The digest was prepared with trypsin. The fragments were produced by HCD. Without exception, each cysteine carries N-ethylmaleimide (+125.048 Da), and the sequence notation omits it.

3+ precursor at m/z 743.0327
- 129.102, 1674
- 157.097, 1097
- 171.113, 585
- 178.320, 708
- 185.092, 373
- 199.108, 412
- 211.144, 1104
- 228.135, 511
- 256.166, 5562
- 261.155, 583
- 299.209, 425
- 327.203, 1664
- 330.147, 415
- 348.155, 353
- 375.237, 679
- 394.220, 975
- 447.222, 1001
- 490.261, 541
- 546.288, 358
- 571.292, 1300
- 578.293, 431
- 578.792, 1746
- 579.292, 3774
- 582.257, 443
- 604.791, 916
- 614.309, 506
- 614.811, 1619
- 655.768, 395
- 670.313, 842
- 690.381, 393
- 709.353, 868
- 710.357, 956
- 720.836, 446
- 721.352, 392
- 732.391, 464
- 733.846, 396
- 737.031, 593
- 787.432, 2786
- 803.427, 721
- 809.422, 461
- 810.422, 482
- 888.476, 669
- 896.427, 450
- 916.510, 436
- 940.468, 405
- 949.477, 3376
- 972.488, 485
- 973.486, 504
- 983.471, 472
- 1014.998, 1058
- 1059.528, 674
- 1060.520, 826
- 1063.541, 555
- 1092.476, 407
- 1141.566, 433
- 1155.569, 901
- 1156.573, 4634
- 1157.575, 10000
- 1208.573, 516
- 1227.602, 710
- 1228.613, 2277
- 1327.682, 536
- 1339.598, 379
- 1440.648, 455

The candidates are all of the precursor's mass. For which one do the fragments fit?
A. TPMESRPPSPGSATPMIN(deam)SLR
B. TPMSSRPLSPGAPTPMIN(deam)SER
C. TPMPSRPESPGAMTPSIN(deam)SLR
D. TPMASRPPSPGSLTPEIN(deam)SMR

Final answer: C, TPMPSRPESPGAMTPSIN(deam)SLR. Matches among the b and y ions: 9 for A, 5 for B, 19 for C and 5 for D.

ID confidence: 0.98
Peak annotations: 375.24 (y3+); 490.26 (y4+); 690.38 (y6+); 787.43 (y7+); 394.22 (y7++); 888.48 (y8+); 949.48 (y18++); 1015.00 (y19++); 1063.54 (y20++); 709.35 (y20+++); 199.11 (b2+); 330.15 (b3+); 896.43 (b8+); 983.47 (b9+); 1208.57 (b12+); 604.79 (b12++); 1339.60 (b13+); 670.31 (b13++); 1440.65 (b14+); 720.84 (b14++); 1227.60 (y12-NH3+); 614.31 (y12-NH3++); 940.47 (y18-H2O++); 171.11 (a2+); 737.03 (precursor-H2O+++)